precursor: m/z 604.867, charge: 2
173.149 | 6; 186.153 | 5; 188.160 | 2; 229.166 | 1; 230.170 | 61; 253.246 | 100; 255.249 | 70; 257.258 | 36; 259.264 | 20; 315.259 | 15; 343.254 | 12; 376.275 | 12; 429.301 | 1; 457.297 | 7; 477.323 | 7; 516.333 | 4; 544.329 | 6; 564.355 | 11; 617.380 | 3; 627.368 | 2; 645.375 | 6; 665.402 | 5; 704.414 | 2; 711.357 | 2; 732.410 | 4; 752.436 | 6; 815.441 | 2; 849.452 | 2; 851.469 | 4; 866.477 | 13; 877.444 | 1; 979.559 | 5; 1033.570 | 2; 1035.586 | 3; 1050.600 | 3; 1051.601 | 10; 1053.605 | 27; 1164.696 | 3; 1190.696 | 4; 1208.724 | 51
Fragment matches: 230.170 (cleaved tag), 1208.724 (parent), 315.259 (a1), 866.477 (y6), 376.275 (y1), 343.254 (b1), 564.355 (y3), 457.297 (b2), 477.323 (y2), 752.436 (y5), 645.375 (b4), 544.329 (b3), 665.402 (y4), 516.333 (a3), 732.410 (b5), 617.380 (a4), 704.414 (a5), 815.441 (b6-H2O), 849.452 (y6-NH3), 627.368 (b4-H2O), 429.301 (a2)
Ranking:
  [+229.1629]-INSTSTK[+229.1629], 99%
Cleavages seen: 6 of 6
Precursor neutral mass: 1207.719 Da

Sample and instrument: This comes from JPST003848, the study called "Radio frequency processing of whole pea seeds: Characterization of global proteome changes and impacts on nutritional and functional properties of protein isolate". Derived from Lathyrus oleraceus subsp. oleraceus. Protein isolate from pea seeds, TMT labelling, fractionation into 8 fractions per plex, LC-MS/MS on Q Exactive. enzyme=trypsin. MS instrument: Q Exactive.